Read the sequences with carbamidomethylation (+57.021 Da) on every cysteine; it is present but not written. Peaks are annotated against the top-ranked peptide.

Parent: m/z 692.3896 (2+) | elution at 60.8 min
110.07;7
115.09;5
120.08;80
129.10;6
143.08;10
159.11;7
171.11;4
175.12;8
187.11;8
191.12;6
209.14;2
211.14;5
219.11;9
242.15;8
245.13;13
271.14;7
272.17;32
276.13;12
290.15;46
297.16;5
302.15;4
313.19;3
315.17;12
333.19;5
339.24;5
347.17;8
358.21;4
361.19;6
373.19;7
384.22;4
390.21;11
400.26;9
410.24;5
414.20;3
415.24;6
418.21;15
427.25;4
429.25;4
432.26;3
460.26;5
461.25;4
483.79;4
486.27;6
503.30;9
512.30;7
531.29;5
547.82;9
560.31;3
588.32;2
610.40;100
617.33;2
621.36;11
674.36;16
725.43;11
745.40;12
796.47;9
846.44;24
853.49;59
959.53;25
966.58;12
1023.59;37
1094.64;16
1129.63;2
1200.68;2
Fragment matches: a2+ 115.09; imm F 120.08; b2+ 143.08; int(GL) 171.11; y1+ 175.12; int(AF-CO) 191.12; int(PL) 211.14; int(AF) 219.11; int(AGL) 242.15; y2+ 272.17; int(FAG) 276.13; b3+ 290.15; a4+ 333.19; int(PLK) 339.24; int(AFAG) 347.17; b4+ 361.19; a5+ 390.21; y3+ 400.26; b5+ 418.21; y8++ 427.25; y9++ 483.79; y10-H2O++ 503.30; y10++ 512.30; b6+ 531.29; y11++ 547.82; b7+ 588.32; y5+ 610.40; y12++ 621.36; y6+ 725.43; y7+ 796.47; y8+ 853.49; y9+ 966.58; y10+ 1023.59; y11+ 1094.64
Call: AAFAGLGADPLKPR 99%
Theoretical neutral mass: 1382.7670 Da | Precursor error: -1.7 ppm | Matched intensity: 73% | Protein: Phosphoglycolate phosphatase (gph, A1B995) | Protein positions: 155-168 | Residues whose order the peaks leave open: P10-L11

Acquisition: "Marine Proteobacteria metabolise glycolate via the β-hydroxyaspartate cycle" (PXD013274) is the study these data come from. Sample organism: Paracoccus denitrificans PD1222. The sample: strain: PD1222; material: cells; time: mid-exponential phase; extract: SDS lysate, tryptic peptides (SP3). The digest was prepared with trypsin. The mass spectrometer used for acquisition was Q Exactive.